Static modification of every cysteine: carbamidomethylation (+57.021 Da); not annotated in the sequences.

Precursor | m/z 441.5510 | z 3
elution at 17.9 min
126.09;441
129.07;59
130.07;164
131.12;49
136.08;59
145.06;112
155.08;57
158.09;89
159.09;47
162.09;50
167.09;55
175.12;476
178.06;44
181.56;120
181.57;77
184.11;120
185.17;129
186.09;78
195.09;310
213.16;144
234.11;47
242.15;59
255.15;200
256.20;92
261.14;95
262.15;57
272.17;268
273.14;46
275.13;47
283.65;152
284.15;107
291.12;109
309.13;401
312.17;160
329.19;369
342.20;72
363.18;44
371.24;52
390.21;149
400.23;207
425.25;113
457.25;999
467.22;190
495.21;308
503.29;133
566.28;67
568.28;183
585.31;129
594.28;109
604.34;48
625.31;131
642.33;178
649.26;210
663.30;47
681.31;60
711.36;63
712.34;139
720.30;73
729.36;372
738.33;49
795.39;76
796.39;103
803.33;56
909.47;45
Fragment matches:
175.12,y1 +R
272.17,y2 +P
329.19,y3 +G
400.23,y4 +A
457.25,y5 +G
585.31,y6 +Q
642.33,y7 +G
729.36,y8 +S
195.09,b2 +GH
309.13,b3 +N
495.21,b4 +W
594.28,b5 +V
681.31,b6 +S
738.33,b7 +G
158.09,y1-NH3
255.15,y2-NH3
312.17,y3-NH3
568.28,y6-NH3
625.31,y7-NH3
711.36,y8-H2O
712.34,y8-NH3
291.12,b3-H2O
663.30,b6-H2O
167.09,a2
467.22,a4
566.28,a5
129.07,int GA
145.06,int SG
155.08,int GP
186.09,int GQ
159.09,imm. W
Peptide: GHNWVSGQGAGPR
Assignment confidence: 0.99
Elemental formula: C56H83N21O17 | Monoisotopic mass: 1321.6276 Da | Precursor error: +2.7 ppm | Intensity explained: 65% | Cleavages seen: 11 of 12 | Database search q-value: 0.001 | From protein: Elongation factor 3A (YEF3, P16521) | Neutral mass: 1321.631 Da | Specificity: one end was not made by the enzyme

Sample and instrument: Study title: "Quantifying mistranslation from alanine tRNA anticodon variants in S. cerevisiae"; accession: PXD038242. Source species: Saccharomyces cerevisiae. Experimental condition: material: cells; medium: medium lacking leucine and uracil. The protease here was trypsin. Fragment spectra were generated by HCD and measured on Orbitrap Eclipse.